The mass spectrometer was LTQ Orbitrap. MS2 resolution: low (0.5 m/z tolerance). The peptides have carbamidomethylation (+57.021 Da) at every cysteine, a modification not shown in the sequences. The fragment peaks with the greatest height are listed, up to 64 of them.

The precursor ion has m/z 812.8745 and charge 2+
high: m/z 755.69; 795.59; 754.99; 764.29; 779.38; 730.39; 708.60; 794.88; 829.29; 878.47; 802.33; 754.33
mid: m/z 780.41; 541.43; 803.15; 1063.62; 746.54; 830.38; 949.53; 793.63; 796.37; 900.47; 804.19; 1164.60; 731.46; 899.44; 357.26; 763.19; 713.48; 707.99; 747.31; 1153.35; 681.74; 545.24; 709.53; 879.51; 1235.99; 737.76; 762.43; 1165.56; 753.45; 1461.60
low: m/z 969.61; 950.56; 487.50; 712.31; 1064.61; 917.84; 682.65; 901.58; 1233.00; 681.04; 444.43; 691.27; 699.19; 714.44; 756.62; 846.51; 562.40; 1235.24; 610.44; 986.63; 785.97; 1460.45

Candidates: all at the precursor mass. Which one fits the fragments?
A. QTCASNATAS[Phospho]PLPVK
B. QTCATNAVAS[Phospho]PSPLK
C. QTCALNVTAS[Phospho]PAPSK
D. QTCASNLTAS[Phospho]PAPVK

Candidate B.

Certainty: probable
Annotation: 764.29 = p-H3PO4 2+, 779.38 = y7, 730.39 = b7-NH3, 708.60 = y6, 878.47 = y8, 541.43 = y5, 1063.62 = y10, 949.53 = y9, 900.47 = b9-NH3, 1164.60 = y11, 731.46 = b7-NH3 isotope, 899.44 = b9-H2O, 357.26 = y3, 747.31 = b7, 545.24 = b5-NH3, 709.53 = y6 isotope, 879.51 = y8 isotope, 762.43 = y7-NH3, 1165.56 = y11 isotope, 1461.60 = b14-NH3, 950.56 = y9 isotope, 1064.61 = y10 isotope, 901.58 = b9-NH3 isotope, 444.43 = y4, 691.27 = y6-NH3, 846.51 = b8, 562.40 = b5, 610.44 = y6-H3PO4